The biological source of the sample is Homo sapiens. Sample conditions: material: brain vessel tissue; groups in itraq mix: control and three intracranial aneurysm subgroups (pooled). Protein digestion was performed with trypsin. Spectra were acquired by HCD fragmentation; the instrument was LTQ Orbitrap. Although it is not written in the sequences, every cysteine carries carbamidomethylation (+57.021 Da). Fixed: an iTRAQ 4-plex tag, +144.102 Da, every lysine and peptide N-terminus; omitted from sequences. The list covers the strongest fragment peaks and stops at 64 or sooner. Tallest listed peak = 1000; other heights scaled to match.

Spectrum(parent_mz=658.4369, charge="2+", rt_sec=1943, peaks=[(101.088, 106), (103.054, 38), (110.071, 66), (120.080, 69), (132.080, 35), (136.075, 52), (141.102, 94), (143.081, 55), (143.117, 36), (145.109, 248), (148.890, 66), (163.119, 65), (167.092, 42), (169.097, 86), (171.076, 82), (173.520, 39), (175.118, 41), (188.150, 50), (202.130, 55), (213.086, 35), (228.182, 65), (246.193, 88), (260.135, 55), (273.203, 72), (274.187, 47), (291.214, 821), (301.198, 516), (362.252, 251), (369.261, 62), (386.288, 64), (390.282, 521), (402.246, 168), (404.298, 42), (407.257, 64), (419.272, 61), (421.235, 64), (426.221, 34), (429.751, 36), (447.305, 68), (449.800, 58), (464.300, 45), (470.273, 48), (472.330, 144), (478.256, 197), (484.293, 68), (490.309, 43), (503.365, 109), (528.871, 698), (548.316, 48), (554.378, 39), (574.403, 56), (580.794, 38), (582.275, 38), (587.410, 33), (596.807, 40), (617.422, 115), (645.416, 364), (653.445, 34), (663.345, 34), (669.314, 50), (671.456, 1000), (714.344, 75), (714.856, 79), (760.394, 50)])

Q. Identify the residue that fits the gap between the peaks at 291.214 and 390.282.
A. They sit 99.068 apart, and that matches valine (V) (residue mass 99.068).

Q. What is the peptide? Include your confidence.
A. DLKPAIVK
How sure: 99%

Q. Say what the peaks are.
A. 291.214 y1 +K | 390.282 y2 +V | 503.365 y3 +I | 574.403 y4 +A | 671.456 y5 +P | 472.330 y6^2+ +K | 528.871 y7^2+ +L | 260.135 b1 +D | 645.416 b3 +LK | 407.257 b5^2+ +PA | 273.203 y1-18 | 274.187 y1-17 | 617.422 a3 | 141.102 PA-28 internal | 169.097 PA internal | 386.288 LK internal | 554.378 LKPA internal | 145.109 cleaved tag

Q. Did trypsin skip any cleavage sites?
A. It has none.

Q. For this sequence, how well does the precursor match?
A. Theoretical m/z = 658.4373, thus error = -0.6 ppm.

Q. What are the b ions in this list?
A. b1, b3 and b5.

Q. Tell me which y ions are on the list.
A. y1, y2, y3, y4, y5, y6 and y7.